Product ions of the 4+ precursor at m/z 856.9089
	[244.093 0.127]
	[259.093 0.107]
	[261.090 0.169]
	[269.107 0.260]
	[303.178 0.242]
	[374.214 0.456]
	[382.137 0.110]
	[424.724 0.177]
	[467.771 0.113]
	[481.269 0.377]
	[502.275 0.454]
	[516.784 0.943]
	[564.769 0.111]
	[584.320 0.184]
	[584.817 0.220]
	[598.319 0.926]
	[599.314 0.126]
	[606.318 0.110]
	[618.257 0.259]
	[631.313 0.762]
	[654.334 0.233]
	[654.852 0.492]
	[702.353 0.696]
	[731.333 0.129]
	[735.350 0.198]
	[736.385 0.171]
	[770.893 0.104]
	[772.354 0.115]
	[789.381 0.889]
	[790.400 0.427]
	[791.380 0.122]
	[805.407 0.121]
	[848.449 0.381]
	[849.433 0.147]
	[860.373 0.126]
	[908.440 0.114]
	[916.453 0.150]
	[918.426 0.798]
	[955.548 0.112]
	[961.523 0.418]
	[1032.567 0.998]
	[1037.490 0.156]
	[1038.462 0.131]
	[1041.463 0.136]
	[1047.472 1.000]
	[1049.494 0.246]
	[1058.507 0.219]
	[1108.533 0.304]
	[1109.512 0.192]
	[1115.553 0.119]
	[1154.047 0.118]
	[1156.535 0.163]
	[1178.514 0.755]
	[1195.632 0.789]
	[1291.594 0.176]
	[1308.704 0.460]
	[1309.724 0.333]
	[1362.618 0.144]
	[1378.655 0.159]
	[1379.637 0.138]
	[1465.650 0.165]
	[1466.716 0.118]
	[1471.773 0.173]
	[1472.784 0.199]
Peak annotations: 303.178 is y2 +QR, 374.214 is y3 +A, 502.275 is y4 +Q, 631.313 is y5 +E, 702.353 is y6 +A, 789.381 is y7 +S, 918.426 is y8 +E, 1047.472 is y9 +E, 1178.514 is y10 +M, 1291.594 is y11 +L, 1465.650 is y13 +SS, 606.318 is b5, 735.350 is b6 +E, 848.449 is b7 +L, 424.724 is b7++, 961.523 is b8 +L, 481.269 is b8++, 1032.567 is b9 +A, 516.784 is b9++, 1195.632 is b10 +Y, 598.319 is b10++, 1308.704 is b11 +L, 654.852 is b11++, 1471.773 is b12 +Y, 736.385 is b12++, 916.453 is b16++, 908.440 is b24+++, 772.354 is y7-NH3, 770.893 is b13-H2O++, 1058.507 is b19-H2O++, 1115.553 is b20-NH3++, 244.093 is DQ internal, 259.093 is EE internal, 261.090 is ME internal, 1472.784 is b12 13C
Top candidate: AFIHHELLAYLYSSADQSSLMEESAEQAQR (99%)
Modified residues: none
Molecular formula: C149H226N40O51S
Bonds covered: 20 of 29
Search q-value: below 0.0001
Precursor neutral mass: 3423.606 Da

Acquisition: Material from Mus musculus was analysed. Protein digestion was performed with trypsin. Instrument = Orbitrap Exploris 480; fragmentation = HCD.